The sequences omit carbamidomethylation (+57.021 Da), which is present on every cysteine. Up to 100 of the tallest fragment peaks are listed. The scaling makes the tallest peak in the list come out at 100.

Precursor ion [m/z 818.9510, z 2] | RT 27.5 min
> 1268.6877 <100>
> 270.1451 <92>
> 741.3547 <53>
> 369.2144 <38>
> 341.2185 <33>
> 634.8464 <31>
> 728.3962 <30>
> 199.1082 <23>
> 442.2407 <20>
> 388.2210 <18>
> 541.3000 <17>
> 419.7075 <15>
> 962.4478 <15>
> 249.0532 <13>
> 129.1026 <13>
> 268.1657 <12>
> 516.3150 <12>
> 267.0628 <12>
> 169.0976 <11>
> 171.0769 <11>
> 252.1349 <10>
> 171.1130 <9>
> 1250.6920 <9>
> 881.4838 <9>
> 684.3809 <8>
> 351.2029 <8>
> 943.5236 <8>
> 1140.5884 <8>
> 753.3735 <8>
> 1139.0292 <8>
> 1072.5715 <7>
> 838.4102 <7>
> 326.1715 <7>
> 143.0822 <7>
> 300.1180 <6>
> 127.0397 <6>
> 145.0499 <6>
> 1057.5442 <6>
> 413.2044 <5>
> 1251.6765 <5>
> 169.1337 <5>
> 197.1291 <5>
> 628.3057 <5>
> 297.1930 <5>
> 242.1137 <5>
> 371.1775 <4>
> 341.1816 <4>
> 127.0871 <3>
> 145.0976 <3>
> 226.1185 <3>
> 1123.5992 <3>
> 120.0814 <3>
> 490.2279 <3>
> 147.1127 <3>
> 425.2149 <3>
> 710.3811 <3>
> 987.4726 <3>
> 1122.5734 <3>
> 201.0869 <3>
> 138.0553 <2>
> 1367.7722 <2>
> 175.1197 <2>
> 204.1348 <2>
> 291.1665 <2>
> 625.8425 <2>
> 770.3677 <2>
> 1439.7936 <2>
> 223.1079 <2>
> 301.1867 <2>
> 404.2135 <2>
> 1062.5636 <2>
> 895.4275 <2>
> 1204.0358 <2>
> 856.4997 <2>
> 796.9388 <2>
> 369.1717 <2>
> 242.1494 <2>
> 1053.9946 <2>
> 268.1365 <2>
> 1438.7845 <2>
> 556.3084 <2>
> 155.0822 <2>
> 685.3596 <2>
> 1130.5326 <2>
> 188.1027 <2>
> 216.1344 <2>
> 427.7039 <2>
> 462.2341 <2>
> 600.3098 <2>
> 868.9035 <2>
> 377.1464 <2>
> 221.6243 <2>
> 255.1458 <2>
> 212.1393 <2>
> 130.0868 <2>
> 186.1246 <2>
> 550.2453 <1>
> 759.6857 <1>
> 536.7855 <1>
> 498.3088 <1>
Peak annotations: y1-H2O = 129.1026 | y1-NH3 = 130.0868 | y1 = 147.1127 | PA internal = 169.0976 | VP-CO internal = 169.1337 | a2 = 171.1130 | y2-H2O = 186.1246 | VP internal = 197.1291 | b2 = 199.1082 | y2 = 204.1348 | SK internal = 216.1344 | PSG internal = 242.1137 | a3 = 242.1494 | b3-H2O = 252.1349 | PAV internal = 268.1657 | b3 = 270.1451 | y3 = 291.1665 | PVE internal = 326.1715 | KPD internal = 341.1816 | a4 = 341.2185 | b4-H2O = 351.2029 | b4 = 369.2144 | y4 = 388.2210 | PVES internal = 413.2044 | y5-H2O = 498.3088 | y5 = 516.3150 | y10(2+) = 536.7855 | PVESK internal = 541.3000 | y12-H2O(2+) = 625.8425 | y12(2+) = 634.8464 | y13(2+) = 684.3809 | y7-H2O = 710.3811 | y7 = 728.3962 | y8 = 856.4997 | y9 = 943.5236 | y10 = 1072.5715 | y12 = 1268.6877 | y14 = 1438.7845 | y14 13C = 1439.7936
Top hit: TPAVPVESKPDKPSGK (confidence 0.99)
Mods: none | Molecular formula: C72H121N19O24 | Calculated mass: 1635.8832 Da | Mass error: +2.6 ppm | Organism: Homo sapiens | Residues whose order the peaks leave open: T1-P2, P5-V6, P10-D11

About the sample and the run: Source organism: Homo sapiens. Sample conditions: material: colon mucosa biopsy; clinical group: rheumatoid arthritis, gastrointestinal healthy; method: label-free LC-MS/MS, Q Exactive Plus, positive DDA. Dissociation method: HCD.